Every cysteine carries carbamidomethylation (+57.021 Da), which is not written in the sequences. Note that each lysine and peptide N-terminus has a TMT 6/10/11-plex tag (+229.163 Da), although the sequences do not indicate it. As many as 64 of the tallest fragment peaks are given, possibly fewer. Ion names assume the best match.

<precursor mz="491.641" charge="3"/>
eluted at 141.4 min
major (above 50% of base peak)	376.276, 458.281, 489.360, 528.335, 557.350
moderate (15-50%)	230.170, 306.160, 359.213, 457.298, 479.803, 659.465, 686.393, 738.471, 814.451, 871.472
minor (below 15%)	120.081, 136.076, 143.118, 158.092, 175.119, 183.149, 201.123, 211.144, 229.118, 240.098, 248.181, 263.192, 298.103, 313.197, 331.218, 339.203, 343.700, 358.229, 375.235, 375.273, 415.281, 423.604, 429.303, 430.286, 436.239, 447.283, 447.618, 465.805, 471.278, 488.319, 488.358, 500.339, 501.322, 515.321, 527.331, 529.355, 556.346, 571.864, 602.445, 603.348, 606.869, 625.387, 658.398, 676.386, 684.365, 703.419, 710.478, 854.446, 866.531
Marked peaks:
y2 489.36
y1 376.28
b2 458.28
b3 557.35
b4 686.39
cleaved tag 230.17
b1 359.21
b6 871.47
y4 659.47
b5 814.45
a2 430.29
y3 602.45
a4 658.40
a1 331.22
a3 529.36
b6-NH3 854.45
internal VE-CO 201.12
internal VE 229.12
ID: EVVEQGLLK
ID confidence: 0.99
From protein: Myb-binding protein 1A (MYBBP1A, Q9BQG0) | Order taken from the database: none

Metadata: The sample was taken from Homo sapiens. Experimental condition: material: lung tissue; clinical group: never-smoker lung adenocarcinoma without EGFR or ALK alteration; extract: tryptic peptides, high-pH reversed-phase fraction, global proteome; fraction: 14. The proteins had been digested by trypsin. Mass spectrometer: Q Exactive. Fragmentation method: HCD.